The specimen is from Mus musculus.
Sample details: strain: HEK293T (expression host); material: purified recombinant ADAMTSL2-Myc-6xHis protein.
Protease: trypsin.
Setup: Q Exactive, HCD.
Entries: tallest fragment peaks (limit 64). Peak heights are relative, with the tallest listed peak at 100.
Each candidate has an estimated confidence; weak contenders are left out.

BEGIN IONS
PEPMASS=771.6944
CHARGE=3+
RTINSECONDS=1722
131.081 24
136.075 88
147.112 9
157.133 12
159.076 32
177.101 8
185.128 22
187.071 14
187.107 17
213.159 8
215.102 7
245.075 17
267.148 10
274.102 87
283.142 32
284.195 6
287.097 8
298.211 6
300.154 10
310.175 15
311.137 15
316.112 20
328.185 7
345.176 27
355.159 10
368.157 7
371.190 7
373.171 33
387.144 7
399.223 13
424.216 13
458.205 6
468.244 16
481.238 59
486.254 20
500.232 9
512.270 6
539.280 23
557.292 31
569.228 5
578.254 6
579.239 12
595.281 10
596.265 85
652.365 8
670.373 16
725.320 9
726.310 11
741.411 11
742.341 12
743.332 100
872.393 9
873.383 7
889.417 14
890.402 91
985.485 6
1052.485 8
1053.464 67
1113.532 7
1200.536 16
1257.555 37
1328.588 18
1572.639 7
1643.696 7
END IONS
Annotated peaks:
147.112: y(1)
310.175: y(2)
424.216: y(3)
481.238: y(4)
596.265: y(5)
743.332: y(6)
890.402: y(7)
1053.464: y(8)
1200.536: y(9)
1257.555: y(10)
1328.588: y(11)
1643.696: y(14)
159.076: b(2)
274.102: b(3)
373.171: b(4)
486.254: b(5)
557.292: b(6)
670.373: b(7)
741.411: b(8)
985.485: b(10)
1113.532: b(12)
579.239: y(5)-NH3
726.310: y(6)-NH3
355.159: b(4)-H2O
468.244: b(5)-H2O
539.280: b(6)-H2O
652.365: b(7)-H2O
131.081: a(2)
345.176: a(4)
157.133: LA-CO internal
185.128: LA internal
187.071: AD internal
187.107: DV-CO internal
213.159: VL internal
215.102: DV internal
245.075: DE internal
283.142: FY-CO internal
284.195: VLA internal
287.097: N(+0.98)GN internal
298.211: LAL internal
300.154: LAD internal
311.137: FY internal
316.112: ADE internal
328.185: DVL internal
368.157: GFY internal
371.190: ALAD internal
399.223: ADVL internal
458.205: FYF internal
136.075: Imm-Y
Rank 1: SADVLALADEAGFYFFN(+0.98)GNYK (high, 98%)
Calculated mass: 2312.0637 Da; Mass error: -1.0 ppm; Backbone bonds with an ion: 18 of 20; Organism: Mus musculus; Precursor neutral mass: 2312.061 Da